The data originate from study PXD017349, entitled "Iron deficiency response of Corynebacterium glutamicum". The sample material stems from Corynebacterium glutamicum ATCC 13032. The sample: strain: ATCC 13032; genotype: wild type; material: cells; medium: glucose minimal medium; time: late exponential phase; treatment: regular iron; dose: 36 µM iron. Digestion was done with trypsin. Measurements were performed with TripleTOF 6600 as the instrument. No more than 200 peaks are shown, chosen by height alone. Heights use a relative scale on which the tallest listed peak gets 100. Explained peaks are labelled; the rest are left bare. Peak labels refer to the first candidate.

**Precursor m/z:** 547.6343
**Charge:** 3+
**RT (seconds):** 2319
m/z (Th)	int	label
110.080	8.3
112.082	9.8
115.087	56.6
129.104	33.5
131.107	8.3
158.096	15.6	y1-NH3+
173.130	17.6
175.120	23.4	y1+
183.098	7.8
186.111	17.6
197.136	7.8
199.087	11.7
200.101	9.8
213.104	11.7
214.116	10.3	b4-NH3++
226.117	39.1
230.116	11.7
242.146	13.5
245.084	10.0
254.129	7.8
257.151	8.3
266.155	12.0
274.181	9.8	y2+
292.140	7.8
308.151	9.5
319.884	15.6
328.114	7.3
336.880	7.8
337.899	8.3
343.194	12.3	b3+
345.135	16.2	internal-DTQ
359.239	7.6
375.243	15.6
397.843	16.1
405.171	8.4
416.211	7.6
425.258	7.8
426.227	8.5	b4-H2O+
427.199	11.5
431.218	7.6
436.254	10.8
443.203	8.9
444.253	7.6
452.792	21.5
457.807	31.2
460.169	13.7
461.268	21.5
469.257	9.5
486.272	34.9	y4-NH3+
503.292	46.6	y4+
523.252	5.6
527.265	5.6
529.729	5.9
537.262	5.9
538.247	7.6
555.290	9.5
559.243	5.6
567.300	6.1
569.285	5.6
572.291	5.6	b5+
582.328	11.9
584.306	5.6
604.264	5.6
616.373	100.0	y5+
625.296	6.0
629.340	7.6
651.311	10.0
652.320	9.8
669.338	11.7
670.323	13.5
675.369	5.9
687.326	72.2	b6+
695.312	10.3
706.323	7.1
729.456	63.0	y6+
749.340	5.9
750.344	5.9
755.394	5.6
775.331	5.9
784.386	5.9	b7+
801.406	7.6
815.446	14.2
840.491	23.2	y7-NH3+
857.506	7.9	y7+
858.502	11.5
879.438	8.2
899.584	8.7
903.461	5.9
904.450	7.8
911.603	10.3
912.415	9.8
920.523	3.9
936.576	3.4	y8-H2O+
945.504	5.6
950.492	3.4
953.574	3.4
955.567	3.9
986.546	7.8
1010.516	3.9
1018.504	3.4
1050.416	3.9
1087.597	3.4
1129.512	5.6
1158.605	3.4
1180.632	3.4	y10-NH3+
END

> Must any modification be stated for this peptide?
The answer is no.

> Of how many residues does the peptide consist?
The peptide is 14 residues long.

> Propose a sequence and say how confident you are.
KVDTQDPQLIQTVR, probability 0.99